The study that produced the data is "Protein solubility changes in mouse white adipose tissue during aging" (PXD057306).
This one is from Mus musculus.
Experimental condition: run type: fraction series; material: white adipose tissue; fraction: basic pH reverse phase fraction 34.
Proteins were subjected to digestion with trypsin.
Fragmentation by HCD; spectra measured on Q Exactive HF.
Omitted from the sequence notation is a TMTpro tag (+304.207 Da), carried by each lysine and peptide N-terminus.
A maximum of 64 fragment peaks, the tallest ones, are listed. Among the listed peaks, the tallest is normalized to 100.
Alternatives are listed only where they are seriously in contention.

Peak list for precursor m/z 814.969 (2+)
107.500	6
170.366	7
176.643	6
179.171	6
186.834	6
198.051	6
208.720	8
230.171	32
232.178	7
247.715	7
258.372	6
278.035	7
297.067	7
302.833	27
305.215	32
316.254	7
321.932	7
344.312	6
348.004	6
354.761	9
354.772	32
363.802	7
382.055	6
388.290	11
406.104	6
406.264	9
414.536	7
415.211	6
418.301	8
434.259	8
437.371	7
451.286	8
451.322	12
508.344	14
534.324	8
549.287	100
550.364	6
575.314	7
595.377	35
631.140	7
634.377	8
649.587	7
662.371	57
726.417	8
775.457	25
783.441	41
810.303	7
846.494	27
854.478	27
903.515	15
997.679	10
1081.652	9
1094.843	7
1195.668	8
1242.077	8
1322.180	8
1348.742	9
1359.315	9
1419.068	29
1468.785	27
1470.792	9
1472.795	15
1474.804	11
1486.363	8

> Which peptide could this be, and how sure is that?
EDILAGMSGK (prob. 0.99)

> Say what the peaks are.
451.322 y1, 508.344 y2, 595.377 y3, 726.417 y4, 783.441 y5, 854.478 y6, 1195.668 y9, 434.259 b1, 549.287 b2, 662.371 b3, 775.457 b4, 846.494 b5, 903.515 b6, 406.264 a1, 634.377 a3, 305.215 intact tag

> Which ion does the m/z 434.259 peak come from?
That peak, m/z 434.259, is b1: the first residue (E), charge 1+.

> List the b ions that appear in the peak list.
b1, b2, b3, b4, b5 and b6.

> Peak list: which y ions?
y1, y2, y3, y4, y5, y6 and y9.

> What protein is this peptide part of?
DNA topoisomerase 2-beta (Top2b, Q64511), residues 1193 to 1202.